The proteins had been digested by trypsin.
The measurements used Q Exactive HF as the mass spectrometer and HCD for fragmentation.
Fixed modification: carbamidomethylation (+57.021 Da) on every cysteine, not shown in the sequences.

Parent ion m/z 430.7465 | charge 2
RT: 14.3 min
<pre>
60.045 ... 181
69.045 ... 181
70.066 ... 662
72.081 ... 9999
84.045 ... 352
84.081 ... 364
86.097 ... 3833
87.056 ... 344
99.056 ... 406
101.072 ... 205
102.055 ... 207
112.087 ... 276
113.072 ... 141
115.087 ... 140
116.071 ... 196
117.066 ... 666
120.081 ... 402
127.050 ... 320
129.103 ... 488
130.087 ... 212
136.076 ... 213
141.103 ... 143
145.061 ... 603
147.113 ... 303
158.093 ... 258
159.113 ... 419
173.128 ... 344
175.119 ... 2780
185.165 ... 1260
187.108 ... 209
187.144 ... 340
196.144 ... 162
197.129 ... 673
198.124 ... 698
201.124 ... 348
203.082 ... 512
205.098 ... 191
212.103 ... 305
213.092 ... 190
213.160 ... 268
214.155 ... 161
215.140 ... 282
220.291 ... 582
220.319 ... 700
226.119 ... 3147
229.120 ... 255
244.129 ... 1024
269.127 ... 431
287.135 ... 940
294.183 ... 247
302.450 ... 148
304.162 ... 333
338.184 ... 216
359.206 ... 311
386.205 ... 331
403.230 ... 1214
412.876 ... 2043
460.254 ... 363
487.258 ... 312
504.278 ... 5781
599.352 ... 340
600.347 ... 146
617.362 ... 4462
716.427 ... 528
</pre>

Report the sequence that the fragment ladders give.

The precursor ion at m/z 430.7465 carries charge 2+, so its neutral mass is 859.478 Da.

y ions read from the C-terminal end; the starting point is water plus a proton (19.018):
y1 175.119: +156.101 = R
y2 304.162: +129.043 = E
y3 403.230: +99.068 = V
y4 504.278: +101.048 = T
y5 617.362: +113.084 = L/I
y6 716.427: +99.065 = V
From the last y ion up to MH+: 144.06 = tentatively G + S, order unknown

Starting from a proton (1.007), the b series reads from the N-terminus:
b2 145.061: +144.054 = tentatively G + S, order unknown
b3 244.129: +99.068 = V

Partial sequence: {144.054}VLTVER. Each L may be isoleucine.

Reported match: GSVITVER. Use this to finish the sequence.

Gap 144.054 -> GS (144.053)
Calculated mass 859.476 Da; observed 859.478 Da.

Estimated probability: 99%
Fragment matches:
S immonium 60.045
V immonium 72.081
E-H2O immonium 84.045
L/I immonium 86.097
E immonium 102.055
R-NH3 immonium 112.087
a2 117.066
b2-H2O 127.050
b2 145.061
y1-NH3 158.093
internal SV-CO 159.113
internal TV-CO 173.128
y1 175.119
internal VI-CO 185.165
internal SV 187.108
internal IT-CO 187.144
internal IT-H2O 197.129
internal TV 201.124
internal VI 213.160
internal IT 215.140
b3-H2O 226.119
internal VE 229.120
b3 244.129
y2-NH3 287.135
y2 304.162
y3-NH3 386.205
y3 403.230
y4 504.278
y5-H2O 599.352
y5 617.362
y6 716.427